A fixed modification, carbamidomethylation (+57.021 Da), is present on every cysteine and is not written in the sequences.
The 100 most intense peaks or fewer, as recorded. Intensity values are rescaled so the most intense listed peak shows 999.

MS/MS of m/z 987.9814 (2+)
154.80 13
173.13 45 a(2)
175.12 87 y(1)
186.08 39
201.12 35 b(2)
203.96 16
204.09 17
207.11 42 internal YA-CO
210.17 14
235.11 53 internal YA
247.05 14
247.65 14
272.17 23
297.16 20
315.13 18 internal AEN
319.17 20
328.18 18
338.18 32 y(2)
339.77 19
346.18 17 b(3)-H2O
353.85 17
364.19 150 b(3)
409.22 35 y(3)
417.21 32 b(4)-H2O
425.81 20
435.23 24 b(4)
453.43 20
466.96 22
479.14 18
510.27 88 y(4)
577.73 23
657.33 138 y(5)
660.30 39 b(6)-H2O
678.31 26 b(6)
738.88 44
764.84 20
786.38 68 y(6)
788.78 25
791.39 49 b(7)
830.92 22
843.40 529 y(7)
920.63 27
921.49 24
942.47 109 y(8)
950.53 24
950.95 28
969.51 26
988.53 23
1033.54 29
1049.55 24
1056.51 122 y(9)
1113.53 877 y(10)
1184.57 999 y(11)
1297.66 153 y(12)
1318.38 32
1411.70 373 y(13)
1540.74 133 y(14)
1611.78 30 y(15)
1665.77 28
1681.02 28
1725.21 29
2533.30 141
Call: SLYAENLAGNVGEFTAYR - 99%
Modifications: none | Molecular formula: C88H131N23O29 | Calculated monoisotopic mass: 1973.9483 Da | Intensity explained: 82% | Bonds covered: 16 of 17 | Source protein: Leukocyte receptor cluster member 8 homolog (Leng8, Q8CBY3) | Taxon: Mus musculus | Residues the ladder does not order: S1-L2

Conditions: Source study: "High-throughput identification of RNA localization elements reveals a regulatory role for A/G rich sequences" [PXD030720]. organism=Mus musculus. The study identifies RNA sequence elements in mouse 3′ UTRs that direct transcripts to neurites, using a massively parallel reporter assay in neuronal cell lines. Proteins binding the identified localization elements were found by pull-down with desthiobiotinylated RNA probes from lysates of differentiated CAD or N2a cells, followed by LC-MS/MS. Digestion of the proteins employed trypsin. Instrument used: Q Exactive HF. Multiply charged fragments may be listed at their singly charged m/z, since the data were charge-deconvoluted.